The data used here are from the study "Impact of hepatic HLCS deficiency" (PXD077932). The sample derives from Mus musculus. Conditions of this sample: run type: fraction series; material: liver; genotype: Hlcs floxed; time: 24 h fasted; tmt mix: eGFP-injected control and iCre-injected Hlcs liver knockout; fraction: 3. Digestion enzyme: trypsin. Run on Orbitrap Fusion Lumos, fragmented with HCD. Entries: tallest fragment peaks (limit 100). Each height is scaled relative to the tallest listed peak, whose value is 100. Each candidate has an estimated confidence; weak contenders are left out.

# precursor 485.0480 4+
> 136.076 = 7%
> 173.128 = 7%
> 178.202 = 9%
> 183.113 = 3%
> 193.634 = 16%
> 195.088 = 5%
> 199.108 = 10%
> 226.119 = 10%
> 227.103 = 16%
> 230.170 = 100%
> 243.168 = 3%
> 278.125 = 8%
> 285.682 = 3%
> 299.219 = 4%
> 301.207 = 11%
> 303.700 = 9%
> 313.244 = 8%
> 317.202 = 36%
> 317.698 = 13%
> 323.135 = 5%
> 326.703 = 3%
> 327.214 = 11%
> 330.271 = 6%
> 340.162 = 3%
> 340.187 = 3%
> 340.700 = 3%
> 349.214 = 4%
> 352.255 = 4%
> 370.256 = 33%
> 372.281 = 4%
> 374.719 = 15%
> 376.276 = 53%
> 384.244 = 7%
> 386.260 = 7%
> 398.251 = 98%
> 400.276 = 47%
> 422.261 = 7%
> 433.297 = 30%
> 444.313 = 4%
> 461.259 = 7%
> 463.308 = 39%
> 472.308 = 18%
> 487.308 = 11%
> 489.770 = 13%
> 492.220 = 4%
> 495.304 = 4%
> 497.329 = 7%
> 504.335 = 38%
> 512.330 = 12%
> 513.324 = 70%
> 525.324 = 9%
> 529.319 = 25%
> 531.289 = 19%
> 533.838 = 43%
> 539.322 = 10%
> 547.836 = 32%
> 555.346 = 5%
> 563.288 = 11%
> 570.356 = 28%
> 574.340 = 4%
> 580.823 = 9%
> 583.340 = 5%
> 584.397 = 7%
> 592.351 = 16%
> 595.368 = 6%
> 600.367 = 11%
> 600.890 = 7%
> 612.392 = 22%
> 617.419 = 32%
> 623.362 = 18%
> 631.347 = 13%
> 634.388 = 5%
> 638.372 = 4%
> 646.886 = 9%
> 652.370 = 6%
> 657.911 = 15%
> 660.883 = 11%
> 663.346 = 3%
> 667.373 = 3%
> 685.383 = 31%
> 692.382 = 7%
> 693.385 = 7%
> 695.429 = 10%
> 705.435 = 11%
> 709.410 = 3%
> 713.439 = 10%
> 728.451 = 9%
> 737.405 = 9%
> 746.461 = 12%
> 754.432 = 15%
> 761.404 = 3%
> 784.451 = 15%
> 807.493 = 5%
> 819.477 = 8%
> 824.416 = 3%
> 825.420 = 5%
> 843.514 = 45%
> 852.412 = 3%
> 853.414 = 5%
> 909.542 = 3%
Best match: RGLAPQNK[+229.1629]PELQK[+229.1629]
Confidence in the match: 0.99
Molecular formula: C80[13C]8H151N23[15N]2O23
Calculated monoisotopic mass: 1936.1624 Da
Mass error: +0.3 ppm
Matched intensity: 41%
Backbone bonds with an ion: 10 of 12
Species: Mus musculus
Measured neutral mass: 1936.163 Da
Residues the ladder does not order: R1-L3
Fragment assignments: 230.170 is cleaved tag, 299.219 is a3, 327.214 is b3, 340.162 is int(PQN), 340.187 is int(PEL), 370.256 is a4, 376.276 is y1, 398.251 is b4, 422.261 is y5 2+, 487.308 is y2-NH3, 495.304 is b5, 504.335 is y2, 539.322 is b8-NH3 2+, 547.836 is b8 2+, 595.368 is a6, 600.367 is int(QNK[+229.1629]), 600.890 is y6 2+, 617.419 is y3, 623.362 is b6, 652.370 is b10-NH3 2+, 657.911 is y7 2+, 660.883 is b10 2+, 709.410 is a7, 728.451 is y4-H2O, 737.405 is b7, 746.461 is y4, 843.514 is y5